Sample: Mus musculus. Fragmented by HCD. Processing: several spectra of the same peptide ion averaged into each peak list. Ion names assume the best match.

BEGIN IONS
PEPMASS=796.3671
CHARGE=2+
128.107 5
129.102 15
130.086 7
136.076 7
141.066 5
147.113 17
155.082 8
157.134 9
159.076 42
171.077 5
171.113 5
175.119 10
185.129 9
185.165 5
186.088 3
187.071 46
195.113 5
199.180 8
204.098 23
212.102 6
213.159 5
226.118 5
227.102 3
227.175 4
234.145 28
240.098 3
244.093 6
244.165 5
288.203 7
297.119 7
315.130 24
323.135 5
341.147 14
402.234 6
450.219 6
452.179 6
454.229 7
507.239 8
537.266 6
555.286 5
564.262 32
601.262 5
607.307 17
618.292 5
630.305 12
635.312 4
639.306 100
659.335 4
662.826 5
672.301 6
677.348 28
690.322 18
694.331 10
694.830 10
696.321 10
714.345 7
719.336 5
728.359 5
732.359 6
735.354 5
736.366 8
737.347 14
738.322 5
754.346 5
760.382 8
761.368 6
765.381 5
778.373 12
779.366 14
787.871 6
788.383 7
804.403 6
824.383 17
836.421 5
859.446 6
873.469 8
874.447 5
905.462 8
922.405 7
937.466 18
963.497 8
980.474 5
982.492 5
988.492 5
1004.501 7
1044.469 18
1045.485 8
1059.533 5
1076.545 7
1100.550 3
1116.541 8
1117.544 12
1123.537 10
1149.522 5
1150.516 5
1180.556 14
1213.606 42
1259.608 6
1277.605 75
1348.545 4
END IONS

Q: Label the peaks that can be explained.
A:
m/z 147.113: y_1 +K
m/z 234.145: y_2 +S
m/z 450.219: y_4 +TD
m/z 507.239: y_5 +G
m/z 564.262: y_6 +G
m/z 677.348: y_7 +L
m/z 824.383: y_8 +M[Oxidation]
m/z 937.466: y_9 +L
m/z 1123.537: y_11 +GE
m/z 1180.556: y_12 +G
m/z 1277.605: y_13 +P
m/z 639.306: y_13 2+
m/z 187.071: b_2 +EG
m/z 315.130: b_3 +Q
m/z 129.102: y_1-H2O
m/z 130.086: y_1-NH3
m/z 659.335: y_7-H2O
m/z 760.382: y_8-CH4SO
m/z 873.469: y_9-CH4SO
m/z 1059.533: y_11-CH4SO
m/z 1116.541: y_12-CH4SO
m/z 1213.606: y_13-CH4SO
m/z 607.307: y_13-CH4SO 2+
m/z 630.305: y_13-H2O 2+
m/z 694.331: y_14-H2O 2+
m/z 297.119: b_3-H2O
m/z 452.179: b_5-NH3
m/z 159.076: a_2
m/z 155.082: internal PG
m/z 171.113: internal LG
m/z 186.088: internal GQ
m/z 212.102: internal PGG
m/z 226.118: internal QP
m/z 244.093: internal GGE
m/z 341.147: internal PGGE
m/z 454.229: internal PGGEL
m/z 601.262: internal PGGELM[Oxidation]
m/z 694.830: y_14-H2O 2+ M+1

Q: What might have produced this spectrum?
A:
  EGQPGGELM[Oxidation]LGGTDSK (confident)

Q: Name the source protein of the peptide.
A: Cathepsin D (Ctsd, P18242), residues 236 to 251.

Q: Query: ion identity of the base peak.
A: That's y_13 2+ at m/z 639.306, in other words the last 13 residues (PGGELMLGGTDSK), charge 2+.

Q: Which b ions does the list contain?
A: b2 and b3.

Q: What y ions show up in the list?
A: y1, y2, y4, y5, y6, y7, y8, y9, y11, y12 and y13.